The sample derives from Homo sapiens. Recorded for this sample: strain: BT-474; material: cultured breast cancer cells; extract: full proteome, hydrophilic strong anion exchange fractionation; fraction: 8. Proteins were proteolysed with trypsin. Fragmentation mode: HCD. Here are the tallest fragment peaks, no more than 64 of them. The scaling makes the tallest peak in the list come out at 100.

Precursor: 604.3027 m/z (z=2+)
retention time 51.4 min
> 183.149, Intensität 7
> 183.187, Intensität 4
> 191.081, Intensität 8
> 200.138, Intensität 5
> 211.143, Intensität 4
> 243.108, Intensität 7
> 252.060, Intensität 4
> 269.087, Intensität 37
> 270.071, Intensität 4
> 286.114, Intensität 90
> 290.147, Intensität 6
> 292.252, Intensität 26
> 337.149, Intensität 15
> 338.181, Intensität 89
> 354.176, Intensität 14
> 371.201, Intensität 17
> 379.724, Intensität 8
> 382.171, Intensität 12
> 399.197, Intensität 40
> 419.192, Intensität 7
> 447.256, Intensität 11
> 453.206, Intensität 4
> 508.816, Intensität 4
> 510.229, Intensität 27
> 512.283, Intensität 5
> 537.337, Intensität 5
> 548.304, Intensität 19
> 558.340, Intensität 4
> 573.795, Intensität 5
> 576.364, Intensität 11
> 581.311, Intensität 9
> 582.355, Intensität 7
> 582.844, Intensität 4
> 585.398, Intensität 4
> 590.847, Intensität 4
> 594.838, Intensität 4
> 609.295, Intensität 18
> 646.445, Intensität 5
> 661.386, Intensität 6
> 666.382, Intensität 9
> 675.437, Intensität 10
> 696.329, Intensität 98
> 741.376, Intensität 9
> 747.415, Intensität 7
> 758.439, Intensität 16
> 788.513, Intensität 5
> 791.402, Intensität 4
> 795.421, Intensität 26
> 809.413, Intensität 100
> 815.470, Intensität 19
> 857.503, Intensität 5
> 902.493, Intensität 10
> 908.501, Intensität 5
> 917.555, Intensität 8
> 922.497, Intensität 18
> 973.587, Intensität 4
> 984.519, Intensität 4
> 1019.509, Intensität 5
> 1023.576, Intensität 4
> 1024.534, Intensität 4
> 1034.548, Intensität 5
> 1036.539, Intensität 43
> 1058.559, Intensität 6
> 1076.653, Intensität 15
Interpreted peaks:
  338.181 y2 +YR
  453.206 y3 +D
  510.229 y4 +G
  609.295 y5 +V
  696.329 y6 +S
  809.413 y7 +L
  922.497 y8 +L
  1036.539 y9 +N
  286.114 b2 +[+43.0058]-QN
  399.197 b3 +L
  512.283 b4 +L
  791.402 y7-H2O
  1019.509 y9-NH3
  269.087 b2-NH3
  382.171 b3-NH3
  371.201 a3
Ranked matches:
  [+43.0058]-QNLLSVGDYR: 0.99
PTMs: carbamylation on the N-terminus
Chemical formula: C51H82N16O18
Calculated mass: 1206.5993 Da
Explained intensity: 61%
Bonds covered: 8 of 9
Protein match: SWI/SNF-related matrix-associated actin-dependent regulator of chromatin subfamily A member 5 (SMARCA5, O60264)
Protein positions: 133-142
Order not shown by the fragments: Y9-R10